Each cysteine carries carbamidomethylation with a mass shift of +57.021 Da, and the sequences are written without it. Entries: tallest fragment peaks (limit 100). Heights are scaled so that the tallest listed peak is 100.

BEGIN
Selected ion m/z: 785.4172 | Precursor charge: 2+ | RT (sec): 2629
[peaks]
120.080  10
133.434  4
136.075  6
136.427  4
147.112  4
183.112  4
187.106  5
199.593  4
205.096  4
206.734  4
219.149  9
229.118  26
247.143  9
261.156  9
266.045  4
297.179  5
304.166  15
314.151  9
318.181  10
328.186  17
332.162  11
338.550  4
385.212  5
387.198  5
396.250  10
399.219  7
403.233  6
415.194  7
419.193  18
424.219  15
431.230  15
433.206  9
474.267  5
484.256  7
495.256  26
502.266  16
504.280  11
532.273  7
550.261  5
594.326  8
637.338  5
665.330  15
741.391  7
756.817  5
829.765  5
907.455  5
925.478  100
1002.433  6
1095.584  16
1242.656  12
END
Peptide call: LDVFGIPSFVAYNK 0.99
PTMs: none | Theoretical neutral mass: 1568.8239 Da | Error: -2.6 ppm | Matched intensity: 77% | Bond coverage: 11 of 13 | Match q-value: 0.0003 | Measured neutral mass: 1568.820 Da
Fragment assignments: immonium F (120.08), immonium Y (136.08), y1 (147.11), FG internal (205.10), VF-CO internal (219.15), b2 (229.12), VF internal (247.14), y2 (261.16), VFG internal (304.17), PSF-H2O internal (314.15), FGI internal (318.18), b3 (328.19), PSF internal (332.16), DVFG internal (419.19), y3 (424.22), PSFV internal (431.23), y4 (495.26), PSFVA internal (502.27), a5 (504.28), b5 (532.27), y5 (594.33), PSFVAY internal (665.33), y6 (741.39), y8-H2O (907.46), y8 (925.48), y10 (1095.58), y11 (1242.66)

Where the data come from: Enzyme: trypsin. Note that the data were acquired on Q Exactive HF with HCD fragmentation.